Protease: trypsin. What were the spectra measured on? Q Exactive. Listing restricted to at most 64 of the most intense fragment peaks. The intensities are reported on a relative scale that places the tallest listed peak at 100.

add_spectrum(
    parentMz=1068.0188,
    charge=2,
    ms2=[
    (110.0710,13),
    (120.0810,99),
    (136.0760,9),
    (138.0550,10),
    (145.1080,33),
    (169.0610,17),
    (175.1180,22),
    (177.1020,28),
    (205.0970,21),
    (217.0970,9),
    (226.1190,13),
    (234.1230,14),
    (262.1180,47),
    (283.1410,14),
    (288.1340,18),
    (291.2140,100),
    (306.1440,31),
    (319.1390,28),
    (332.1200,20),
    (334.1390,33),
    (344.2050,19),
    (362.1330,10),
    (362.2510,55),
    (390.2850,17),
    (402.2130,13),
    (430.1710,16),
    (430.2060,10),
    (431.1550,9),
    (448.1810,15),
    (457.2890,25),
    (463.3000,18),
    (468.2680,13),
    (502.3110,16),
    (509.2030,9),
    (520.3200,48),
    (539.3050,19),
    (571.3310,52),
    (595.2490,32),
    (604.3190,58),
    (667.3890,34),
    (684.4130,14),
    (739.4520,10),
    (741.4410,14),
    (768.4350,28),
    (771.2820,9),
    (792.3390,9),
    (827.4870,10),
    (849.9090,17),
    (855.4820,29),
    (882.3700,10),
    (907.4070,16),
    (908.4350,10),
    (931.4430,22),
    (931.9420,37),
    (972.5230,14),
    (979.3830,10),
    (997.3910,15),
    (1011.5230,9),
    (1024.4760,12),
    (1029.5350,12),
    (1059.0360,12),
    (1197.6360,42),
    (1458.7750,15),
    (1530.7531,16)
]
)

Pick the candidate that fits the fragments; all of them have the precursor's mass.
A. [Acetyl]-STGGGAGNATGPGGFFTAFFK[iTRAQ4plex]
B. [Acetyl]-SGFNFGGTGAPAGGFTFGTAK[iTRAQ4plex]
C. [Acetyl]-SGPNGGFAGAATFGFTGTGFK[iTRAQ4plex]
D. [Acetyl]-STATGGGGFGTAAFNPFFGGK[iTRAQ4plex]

Candidate B, [Acetyl]-SGFNFGGTGAPAGGFTFGTAK[iTRAQ4plex]. Matched fragment ions of the b and y series: 1 for A, 11 for B, 1 for C and 1 for D.

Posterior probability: 99%
Annotated peaks: 120.0810 is immonium F | 145.1080 is tag ion | 169.0610 is b2-H2O | 177.1020 is int GF-CO | 205.0970 is int GF | 226.1190 is int GAP | 234.1230 is int FN-CO | 262.1180 is int FN | 283.1410 is int PAGG | 291.2140 is y1 | 306.1440 is a3 | 319.1390 is int GFN | 334.1390 is b3 | 362.2510 is y2 | 430.1710 is b4-H2O | 430.2060 is int PAGGF | 431.1550 is b4-NH3 | 448.1810 is b4 | 463.3000 is y3 | 502.3110 is y4-H2O | 520.3200 is y4 | 595.2490 is b5 | 667.3890 is y5 | 768.4350 is y6 | 972.5230 is y8 | 1197.6360 is y11